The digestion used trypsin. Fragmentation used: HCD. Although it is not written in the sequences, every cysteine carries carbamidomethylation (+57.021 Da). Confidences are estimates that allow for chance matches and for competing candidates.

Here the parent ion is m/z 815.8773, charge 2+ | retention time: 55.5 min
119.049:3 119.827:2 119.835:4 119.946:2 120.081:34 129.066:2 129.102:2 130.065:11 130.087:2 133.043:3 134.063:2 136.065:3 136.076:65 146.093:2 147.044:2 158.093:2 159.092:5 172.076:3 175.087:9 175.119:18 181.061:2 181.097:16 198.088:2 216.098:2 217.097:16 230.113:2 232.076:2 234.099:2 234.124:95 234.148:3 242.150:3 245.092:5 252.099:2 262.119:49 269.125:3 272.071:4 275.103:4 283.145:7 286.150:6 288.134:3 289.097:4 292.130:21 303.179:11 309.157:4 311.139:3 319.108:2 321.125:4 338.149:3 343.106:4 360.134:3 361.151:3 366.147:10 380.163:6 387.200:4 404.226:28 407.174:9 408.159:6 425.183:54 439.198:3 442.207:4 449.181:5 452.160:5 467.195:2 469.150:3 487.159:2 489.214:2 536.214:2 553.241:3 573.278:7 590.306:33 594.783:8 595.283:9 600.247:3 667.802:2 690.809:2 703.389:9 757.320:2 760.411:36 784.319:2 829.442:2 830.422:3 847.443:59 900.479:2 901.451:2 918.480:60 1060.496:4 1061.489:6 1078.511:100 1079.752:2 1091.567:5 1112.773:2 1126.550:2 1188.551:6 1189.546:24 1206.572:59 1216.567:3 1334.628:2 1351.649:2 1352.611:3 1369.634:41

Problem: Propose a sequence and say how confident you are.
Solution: NFYQCASGLWTQR
Est. probability: 0.99
Lower-ranked matches: n/a

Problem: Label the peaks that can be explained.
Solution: 1078.511 -> y9, 234.124 -> a2, 136.076 -> imm. Y, 918.480 -> y8, 847.443 -> y7, 1206.572 -> y10, 425.183 -> b3, 262.119 -> b2, 1369.634 -> y11, 760.411 -> y6, 120.081 -> imm. F, 590.306 -> y4, 404.226 -> y3, 1189.546 -> y10-NH3, 292.130 -> int(YQ), 175.119 -> y1, 303.179 -> y2, 407.174 -> b3-H2O, 595.283 -> y10-H2O++ isotope, 703.389 -> y5, 594.783 -> y10-H2O++, 573.278 -> y4-NH3, 283.145 -> int(FY-CO), 286.150 -> y2-NH3, 1188.551 -> y10-H2O, 408.159 -> b3-NH3, 1061.489 -> y9-NH3, 452.160 -> int(YQC), 159.092 -> imm. W, 245.092 -> b2-NH3, 289.097 -> int(QC), 387.200 -> y3-NH3, 1060.496 -> y9-H2O, 360.134 -> int(QCA), 133.043 -> imm. C(cam), 439.198 -> int(FYQ), 553.241 -> b4, 311.139 -> int(FY), 830.422 -> y7-NH3, 1352.611 -> y11-NH3, 288.134 -> int(WT), 319.108 -> int(CAS), 232.076 -> int(CA), 901.451 -> y8-NH3, 158.093 -> y1-NH3, 216.098 -> int(ASG), 230.113 -> int(TQ), 536.214 -> b4-NH3, 198.088 -> int(ASG-H2O)

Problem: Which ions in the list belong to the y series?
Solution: y1, y2, y3, y4, y5, y6, y7, y8, y9, y10 and y11.

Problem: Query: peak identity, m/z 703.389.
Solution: The peak at m/z 703.389 is assigned to y5, which represents the last 5 residues (LWTQR), charge 1+.

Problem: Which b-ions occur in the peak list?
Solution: b2, b3 and b4.